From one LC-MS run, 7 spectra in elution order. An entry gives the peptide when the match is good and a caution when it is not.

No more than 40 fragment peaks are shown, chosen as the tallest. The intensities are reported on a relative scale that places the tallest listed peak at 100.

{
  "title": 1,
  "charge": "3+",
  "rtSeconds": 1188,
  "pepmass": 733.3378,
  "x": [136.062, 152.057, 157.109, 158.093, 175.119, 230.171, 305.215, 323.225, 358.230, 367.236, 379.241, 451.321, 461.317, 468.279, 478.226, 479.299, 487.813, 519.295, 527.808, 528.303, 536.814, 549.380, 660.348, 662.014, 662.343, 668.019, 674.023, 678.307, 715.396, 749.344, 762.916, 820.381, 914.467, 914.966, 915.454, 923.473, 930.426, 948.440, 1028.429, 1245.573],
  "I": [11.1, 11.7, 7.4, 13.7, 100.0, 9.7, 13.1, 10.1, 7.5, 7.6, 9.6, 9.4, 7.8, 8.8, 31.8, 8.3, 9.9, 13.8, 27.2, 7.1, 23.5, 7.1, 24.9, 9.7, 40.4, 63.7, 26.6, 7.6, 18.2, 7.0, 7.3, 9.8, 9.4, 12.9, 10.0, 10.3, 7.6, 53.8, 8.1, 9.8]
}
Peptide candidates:
- [+304.2071]-RAS[+79.9663]RS[+79.9663]LDGAAAAESTDR, almost certain, 99%
Peak assignments: 157.11 -> y(1)-H2O, 158.09 -> y(1)-NH3, 175.12 -> y(1), 305.22 -> whole tag, 379.24 -> b(4)-H3PO4++, 461.32 -> b(1), 478.23 -> y(4), 678.31 -> y(6), 749.34 -> y(7), 820.38 -> y(8), 930.43 -> y(10)-H2O, 948.44 -> y(10), 1245.57 -> y(13)-H3PO4

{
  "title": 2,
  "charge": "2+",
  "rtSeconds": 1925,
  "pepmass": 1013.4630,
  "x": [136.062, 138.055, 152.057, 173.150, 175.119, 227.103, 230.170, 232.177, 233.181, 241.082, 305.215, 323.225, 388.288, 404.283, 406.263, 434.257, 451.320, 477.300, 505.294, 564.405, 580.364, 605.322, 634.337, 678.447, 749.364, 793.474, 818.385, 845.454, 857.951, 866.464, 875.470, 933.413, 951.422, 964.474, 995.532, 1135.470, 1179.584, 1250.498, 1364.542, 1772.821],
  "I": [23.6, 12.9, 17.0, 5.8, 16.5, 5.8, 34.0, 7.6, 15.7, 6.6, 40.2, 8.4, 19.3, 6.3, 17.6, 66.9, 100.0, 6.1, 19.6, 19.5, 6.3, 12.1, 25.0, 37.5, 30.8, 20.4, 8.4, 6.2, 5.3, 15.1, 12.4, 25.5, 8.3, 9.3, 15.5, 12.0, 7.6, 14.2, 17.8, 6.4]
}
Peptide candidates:
- [+304.2071]-EAEDS[+79.9663]DSDDNIK[+304.2071], more likely than not, 80%
- [+304.2071]-EAEDSDS[+79.9663]DDNIK[+304.2071], less likely, 15%
These differ only in where the modification sits.
Peak assignments for the leading candidate: 305.22 -> whole tag, 406.26 -> a(1), 434.26 -> b(1), 451.32 -> y(1), 477.30 -> a(2), 505.29 -> b(2), 564.41 -> y(2), 634.34 -> b(3), 678.45 -> y(3), 749.36 -> b(4), 793.47 -> y(4), 818.39 -> b(5)-H3PO4, 933.41 -> b(6)-H3PO4, 964.47 -> parent-H3PO4++, 995.53 -> y(6), 1135.47 -> b(8)-H3PO4, 1179.58 -> y(8)-H3PO4, 1250.50 -> b(9)-H3PO4, 1364.54 -> b(10)-H3PO4

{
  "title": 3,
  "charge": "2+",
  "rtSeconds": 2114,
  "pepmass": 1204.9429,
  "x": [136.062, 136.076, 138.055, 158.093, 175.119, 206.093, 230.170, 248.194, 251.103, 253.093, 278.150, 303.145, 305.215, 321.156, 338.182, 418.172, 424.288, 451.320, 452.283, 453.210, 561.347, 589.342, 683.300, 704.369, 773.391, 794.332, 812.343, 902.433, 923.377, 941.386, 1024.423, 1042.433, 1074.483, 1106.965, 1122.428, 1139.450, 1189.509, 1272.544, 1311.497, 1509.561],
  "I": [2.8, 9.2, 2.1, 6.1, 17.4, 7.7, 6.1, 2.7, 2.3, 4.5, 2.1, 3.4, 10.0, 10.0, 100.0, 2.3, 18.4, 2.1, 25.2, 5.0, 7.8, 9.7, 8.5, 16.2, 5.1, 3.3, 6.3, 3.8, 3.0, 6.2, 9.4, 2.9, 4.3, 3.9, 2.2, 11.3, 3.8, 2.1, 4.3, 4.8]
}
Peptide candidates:
- [+304.2071]-FHDS[+79.9663]EGDDT[+79.9663]EETEDYR, almost certain, 99%
Peak assignments: 136.08 -> immonium Y, 158.09 -> y(1)-NH3, 175.12 -> y(1), 253.09 -> int(HD), 305.22 -> whole tag, 321.16 -> y(2)-NH3, 338.18 -> y(2), 424.29 -> a(1), 452.28 -> b(1), 453.21 -> y(3), 561.35 -> a(2), 589.34 -> b(2), 683.30 -> y(5), 704.37 -> b(3), 773.39 -> b(4)-H3PO4, 794.33 -> y(6)-H2O, 812.34 -> y(6), 902.43 -> b(5)-H3PO4, 923.38 -> y(7)-H2O, 941.39 -> y(7), 1024.42 -> y(8)-H3PO4, 1074.48 -> b(7)-H3PO4, 1139.45 -> y(9)-H3PO4, 1189.51 -> b(8)-H3PO4, 1311.50 -> y(11)-H3PO4

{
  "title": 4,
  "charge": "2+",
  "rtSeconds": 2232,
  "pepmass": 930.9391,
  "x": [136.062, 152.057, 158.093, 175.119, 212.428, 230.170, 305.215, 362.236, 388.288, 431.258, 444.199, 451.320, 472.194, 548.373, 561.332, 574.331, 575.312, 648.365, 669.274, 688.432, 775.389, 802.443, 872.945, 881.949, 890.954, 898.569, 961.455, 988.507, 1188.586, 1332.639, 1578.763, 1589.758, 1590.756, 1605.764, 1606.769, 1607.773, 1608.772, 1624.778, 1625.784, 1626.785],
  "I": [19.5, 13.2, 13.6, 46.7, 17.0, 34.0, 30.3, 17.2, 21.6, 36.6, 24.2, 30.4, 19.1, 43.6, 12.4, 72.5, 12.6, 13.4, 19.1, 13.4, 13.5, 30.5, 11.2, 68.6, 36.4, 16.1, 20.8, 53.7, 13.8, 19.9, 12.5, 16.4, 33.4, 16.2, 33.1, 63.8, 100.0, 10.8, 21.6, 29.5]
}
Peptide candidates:
- [+304.2071]-GS[+79.9663]GSAEGEVEASQLR, almost certain, 98%
Peak assignments: 158.09 -> y(1)-NH3, 175.12 -> y(1), 305.22 -> whole tag, 362.24 -> b(1), 431.26 -> b(2)-H3PO4, 574.33 -> y(5), 575.31 -> b(4)-H3PO4, 775.39 -> b(6)-H3PO4, 802.44 -> y(7), 881.95 -> parent-H3PO4++, 961.46 -> b(8)-H3PO4, 988.51 -> y(9), 1188.59 -> y(11), 1332.64 -> y(13)

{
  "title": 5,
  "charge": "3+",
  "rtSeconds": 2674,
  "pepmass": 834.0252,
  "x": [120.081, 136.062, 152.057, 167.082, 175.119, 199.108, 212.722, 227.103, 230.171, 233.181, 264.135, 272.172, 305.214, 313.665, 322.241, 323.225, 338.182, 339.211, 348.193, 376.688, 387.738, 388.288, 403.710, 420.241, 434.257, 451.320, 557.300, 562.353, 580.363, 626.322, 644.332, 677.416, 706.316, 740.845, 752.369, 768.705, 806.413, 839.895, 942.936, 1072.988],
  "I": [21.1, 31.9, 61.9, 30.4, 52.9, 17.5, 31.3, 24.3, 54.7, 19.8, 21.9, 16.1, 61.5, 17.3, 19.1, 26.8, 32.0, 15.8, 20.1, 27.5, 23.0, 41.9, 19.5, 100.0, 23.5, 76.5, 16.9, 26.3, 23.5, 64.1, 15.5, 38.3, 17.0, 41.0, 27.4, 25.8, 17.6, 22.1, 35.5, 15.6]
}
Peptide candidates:
- [+304.2071]-DHS[+79.9663]PTPSVFNS[+79.9663]DEERYR, less likely, 35%
- [+304.2071]-DHS[+79.9663]PTPS[+79.9663]VFNSDEERYR, less likely, 30%
- [+304.2071]-DHSPT[+79.9663]PS[+79.9663]VFNSDEERYR, less likely, 10%
- [+304.2071]-DHSPT[+79.9663]PSVFNS[+79.9663]DEERYR, less likely, 10%
These differ only in where the modification sits.
Peak assignments for the leading candidate: 120.08 -> immonium F, 175.12 -> y(1), 305.21 -> whole tag, 313.67 -> b(3)-H3PO4++, 338.18 -> y(2), 376.69 -> y(5)++, 420.24 -> b(1), 557.30 -> b(2), 626.32 -> b(3)-H3PO4, 740.85 -> y(12)-H3PO4++, 752.37 -> y(5), 839.90 -> y(14)-H3PO4++

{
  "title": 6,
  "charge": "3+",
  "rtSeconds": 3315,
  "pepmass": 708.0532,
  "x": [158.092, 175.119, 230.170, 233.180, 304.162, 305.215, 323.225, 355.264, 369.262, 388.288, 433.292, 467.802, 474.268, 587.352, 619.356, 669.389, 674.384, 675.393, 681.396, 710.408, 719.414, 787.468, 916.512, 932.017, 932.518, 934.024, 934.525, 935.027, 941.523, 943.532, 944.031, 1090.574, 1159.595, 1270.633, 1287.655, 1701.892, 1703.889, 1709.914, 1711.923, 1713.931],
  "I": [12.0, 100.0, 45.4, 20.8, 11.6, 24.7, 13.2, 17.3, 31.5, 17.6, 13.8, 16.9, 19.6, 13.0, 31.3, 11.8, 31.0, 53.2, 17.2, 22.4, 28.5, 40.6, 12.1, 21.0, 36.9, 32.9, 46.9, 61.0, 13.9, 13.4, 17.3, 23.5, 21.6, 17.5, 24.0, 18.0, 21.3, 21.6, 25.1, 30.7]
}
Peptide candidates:
- [+304.2071]-K[+304.2071]QS[+79.9663]SSEISLAVER, almost certain, 98%
Peak assignments: 158.09 -> y(1)-NH3, 175.12 -> y(1), 304.16 -> y(2), 305.22 -> whole tag, 369.26 -> b(1)++, 433.29 -> b(2)++, 467.80 -> b(3)-H3PO4++, 474.27 -> y(4), 587.35 -> y(5), 619.36 -> b(6)-H3PO4++, 674.38 -> y(6), 675.39 -> parent-H3PO4+++, 719.41 -> b(8)-H3PO4++, 787.47 -> y(7), 916.51 -> y(8), 1090.57 -> y(10), 1159.60 -> y(11)-H3PO4, 1287.66 -> y(12)-H3PO4

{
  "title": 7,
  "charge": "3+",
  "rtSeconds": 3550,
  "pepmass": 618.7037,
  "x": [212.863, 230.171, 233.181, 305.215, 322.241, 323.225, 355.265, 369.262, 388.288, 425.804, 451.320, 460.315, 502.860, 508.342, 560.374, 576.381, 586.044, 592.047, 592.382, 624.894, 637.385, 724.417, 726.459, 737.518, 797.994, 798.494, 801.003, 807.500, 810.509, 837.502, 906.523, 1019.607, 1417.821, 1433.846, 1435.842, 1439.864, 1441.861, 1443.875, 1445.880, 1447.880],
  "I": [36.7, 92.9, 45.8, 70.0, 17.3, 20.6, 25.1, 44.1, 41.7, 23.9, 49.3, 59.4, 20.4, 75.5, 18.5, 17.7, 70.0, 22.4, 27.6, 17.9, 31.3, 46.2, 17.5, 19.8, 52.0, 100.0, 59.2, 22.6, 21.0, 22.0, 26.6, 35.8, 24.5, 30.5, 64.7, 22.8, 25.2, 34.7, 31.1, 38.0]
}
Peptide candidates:
- [+304.2071]-K[+304.2071]LS[+79.9663]LSEGK[+304.2071], almost certain, 99%
Peak assignments: 305.22 -> whole tag, 369.26 -> b(1)++, 425.80 -> b(2)++, 451.32 -> y(1), 460.32 -> b(3)-H3PO4++, 508.34 -> y(2), 560.37 -> b(5)-H3PO4++, 586.04 -> parent-H3PO4+++, 624.89 -> b(6)-H3PO4++, 637.39 -> y(3), 724.42 -> y(4), 737.52 -> b(1), 837.50 -> y(5), 906.52 -> y(6)-H3PO4, 1019.61 -> y(7)-H3PO4

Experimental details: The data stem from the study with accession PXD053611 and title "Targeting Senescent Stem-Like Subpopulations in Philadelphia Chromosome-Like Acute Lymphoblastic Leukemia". Source organism: Mus musculus. The sample: run type: fraction series; material: leukemia cells from xenograft; health: CRLF2-rearranged Ph-like B-cell acute lymphoblastic leukemia; treatment: ruxolitinib in vivo; extract: TiO2 phosphopeptide enrichment; mixed channels: ruxolitinib 0, 3, 7, 28, 56 days in two xenograft models; fraction: 5. The peptides result from digestion with trypsin. For these measurements the instrument was Q Exactive HF and fragmentation was done by HCD.